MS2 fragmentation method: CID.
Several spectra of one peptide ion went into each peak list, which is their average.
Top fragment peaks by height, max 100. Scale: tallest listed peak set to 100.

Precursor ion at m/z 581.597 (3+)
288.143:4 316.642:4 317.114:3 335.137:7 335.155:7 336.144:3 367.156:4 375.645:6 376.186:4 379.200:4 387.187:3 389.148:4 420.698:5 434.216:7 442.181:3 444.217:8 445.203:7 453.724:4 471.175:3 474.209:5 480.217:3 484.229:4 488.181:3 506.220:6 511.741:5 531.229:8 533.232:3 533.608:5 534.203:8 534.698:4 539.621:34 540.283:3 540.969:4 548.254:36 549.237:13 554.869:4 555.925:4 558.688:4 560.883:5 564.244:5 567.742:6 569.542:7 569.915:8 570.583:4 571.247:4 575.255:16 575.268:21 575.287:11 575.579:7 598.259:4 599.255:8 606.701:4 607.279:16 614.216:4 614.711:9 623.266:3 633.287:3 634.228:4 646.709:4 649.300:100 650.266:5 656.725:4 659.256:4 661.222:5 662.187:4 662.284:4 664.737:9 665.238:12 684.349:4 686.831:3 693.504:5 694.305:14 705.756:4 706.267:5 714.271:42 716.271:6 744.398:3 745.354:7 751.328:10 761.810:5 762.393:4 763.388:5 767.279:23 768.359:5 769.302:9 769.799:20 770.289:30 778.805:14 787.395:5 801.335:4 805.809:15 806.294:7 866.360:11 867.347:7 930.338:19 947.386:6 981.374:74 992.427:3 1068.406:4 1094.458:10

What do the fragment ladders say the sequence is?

With m/z 581.597 and charge 3+, the precursor has a neutral mass of 1741.769 Da.

y series from the C-terminal end, starting value H2O + H+ (19.018):
y(n) 335.155: +316.137 = an open gap
y(n) 434.216: +99.061 = V
y(n) 548.254: +114.038 = N
y(n) 649.300: +101.046 = T
y(n) 762.393: +113.093 = L/I
MH+ minus the last y ion: 980.38 = an open gap

b ladder (N-terminus first), start = proton (1.007):
b(n) 387.187: +386.180 = an open gap
b(n) 444.217: +57.030 = G
b(n) 607.279: +163.062 = Y
b(n) 694.305: +87.026 = S
b(n) 751.328: +57.023 = G
b(n) 866.360: +115.032 = D
b(n) 981.374: +115.014 = D
b(n) 1094.458: +113.084 = L/I

What the steps support is [gap 386.180]GYSGDDLTNV[gap 316.137]; they leave the rest open. Read L as L or I.

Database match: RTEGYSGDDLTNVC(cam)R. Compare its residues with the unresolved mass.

386.180 = RTE (calculated 386.191)
316.137 = C(cam)R (calculated 316.132)
The whole peptide comes to 1741.769 Da, against 1741.769 measured.

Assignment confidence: 0.99
Peak labels: 335.155 y2; 434.216 y3; 548.254 y4; 649.300 y5; 762.393 y6; 992.427 y8; 650.266 y11^2+; 387.187 b3; 444.217 b4; 607.279 b5; 694.305 b6; 751.328 b7; 866.360 b8; 981.374 b9; 1094.458 b10; 598.259 b11^2+; 531.229 y4-NH3; 316.642 y5-NH3^2+; 744.398 y6-H2O; 745.354 y6-NH3; 367.156 b7-H2O^2+; 575.579 precursor-H2O^3+